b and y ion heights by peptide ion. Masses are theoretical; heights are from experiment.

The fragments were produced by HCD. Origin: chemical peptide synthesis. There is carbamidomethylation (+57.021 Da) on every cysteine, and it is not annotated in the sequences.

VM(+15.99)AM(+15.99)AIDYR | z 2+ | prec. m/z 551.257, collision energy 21
<peaks>
• 175.119  2 [y1]
• 247.111  34 [b2]
• 318.148  11 [b3]
• 338.182  52 [y2]
• 428.205  2 [y7++]
• 453.209  16 [y3]
• 465.184  9 [b4]
• 501.723  27 [y8++]
• 536.221  6 [b5]
• 566.293  8 [y4]
• 637.330  15 [y5]
• 649.305  11 [b6]
• 764.332  18 [b7]
• 784.366  16 [y6]
• 855.403  100 [y7]
• 1002.438  4 [y8]
</peaks>

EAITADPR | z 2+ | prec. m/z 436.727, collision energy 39
<peaks>
• 175.119  15 [y1]
• 201.087  7 [b2]
• 272.172  100 [y2]
• 458.236  1 [y4]
• 559.283  4 [y5]
</peaks>

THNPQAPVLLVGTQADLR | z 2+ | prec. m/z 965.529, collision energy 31
<peaks>
• 175.119  6 [y1]
• 239.114  100 [b2]
• 288.203  33 [y2]
• 353.157  73 [b3]
• 578.268  12 [b5]
• 602.326  2 [y5]
• 649.305  23 [b6]
• 703.373  3 [y6]
• 760.395  18 [y7]
• 789.454  7 [y15++]
• 845.426  2 [b8]
• 846.476  2 [y16++]
• 859.463  10 [y8]
• 915.005  2 [y17++]
• 958.510  1 [b9]
• 972.547  12 [y9]
• 1071.595  1 [b10]
• 1085.631  13 [y10]
• 1170.663  4 [b11]
• 1184.700  4 [y11]
• 1281.753  92 [y12]
• 1352.790  22 [y13]
• 1480.848  4 [y14]
• 1577.901  73 [y15]
• 1691.944  15 [y16]
</peaks>

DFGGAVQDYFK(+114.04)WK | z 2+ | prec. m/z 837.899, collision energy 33
<peaks>
• 147.113  17 [y1]
• 263.103  35 [b2]
• 320.124  24 [b3]
• 333.192  45 [y2]
• 377.146  53 [b4]
• 448.183  99 [b5]
• 547.251  18 [b6]
• 564.777  5 [y7++]
• 575.330  64 [y3]
• 614.311  6 [y8++]
• 649.830  5 [y9++]
• 675.310  6 [b7]
• 678.341  5 [y10++]
• 706.852  6 [y11++]
• 722.398  47 [y4]
• 790.337  4 [b8]
• 885.462  57 [y5]
• 953.400  3 [b9]
• 1000.489  82 [y6]
• 1128.547  100 [y7]
• 1227.616  66 [y8]
• 1298.653  18 [y9]
• 1355.674  12 [y10]
• 1412.696  28 [y11]
</peaks>

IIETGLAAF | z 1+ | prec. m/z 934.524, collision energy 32
<peaks>
• 166.086  16 [y1]
• 227.175  60 [b2]
• 237.123  11 [y2]
• 308.160  13 [y3]
• 356.218  35 [b3]
• 457.266  10 [b4]
• 514.287  100 [b5]
• 579.314  9 [y6]
• 627.371  28 [b6]
• 698.408  30 [b7]
• 769.445  10 [b8]
</peaks>

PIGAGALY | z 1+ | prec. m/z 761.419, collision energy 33
<peaks>
• 182.081  9 [y1]
• 211.144  24 [b2]
• 268.166  51 [b3]
• 295.165  20 [y2]
• 339.203  40 [b4]
• 396.224  24 [b5]
• 467.261  100 [b6]
• 551.282  8 [y6]
• 580.345  30 [b7]
• 664.366  6 [y7]
</peaks>

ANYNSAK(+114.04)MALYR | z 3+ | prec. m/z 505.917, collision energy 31
<peaks>
• 175.119  19 [y1]
• 186.087  36 [b2]
• 327.176  2 [y5++]
• 338.182  34 [y2]
• 349.151  5 [b3]
• 448.245  25 [y6++]
• 451.266  56 [y3]
• 463.194  3 [b4]
• 483.763  7 [y7++]
• 522.303  100 [y4]
• 527.279  14 [y8++]
• 550.226  4 [b5]
• 584.301  12 [y9++]
• 621.263  5 [b6]
• 653.344  99 [y5]
• 665.832  17 [y10++]
• 671.316  3 [b11++]
• 722.854  4 [y11++]
• 863.401  6 [b7]
• 895.482  19 [y6]
• 966.519  10 [y7]
• 1053.551  17 [y8]
• 1167.594  5 [y9]
• 1178.562  2 [b10]
</peaks>

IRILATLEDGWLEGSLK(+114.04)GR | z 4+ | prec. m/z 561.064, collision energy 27
<peaks>
• 175.119  4 [y1]
• 232.140  23 [y2]
• 284.202  2 [b5++]
• 294.185  3 [y4++]
• 334.726  9 [b6++]
• 337.701  5 [y5++]
• 366.212  9 [y6++]
• 383.277  5 [b3]
• 387.212  3 [y9+++]
• 391.268  3 [b7++]
• 430.733  7 [y7++]
• 455.790  4 [b8++]
• 474.278  23 [y3]
• 487.275  25 [y8++]
• 496.361  14 [b4]
• 513.303  2 [b9++]
• 525.271  3 [y13+++]
• 567.398  40 [b5]
• 580.315  10 [y9++]
• 587.362  16 [y4]
• 608.825  20 [y10++]
• 634.854  3 [b11++]
• 666.339  41 [y11++]
• 668.445  100 [b6]
• 674.394  14 [y5]
• 730.860  41 [y12++]
• 731.416  79 [y6]
• 781.529  48 [b7]
• 787.402  11 [y13++]
• 837.926  3 [y14++]
• 860.458  78 [y7]
• 910.572  8 [b8]
• 973.543  42 [y8]
• 1082.620  5 [b10]
• 1216.643  2 [y10]
</peaks>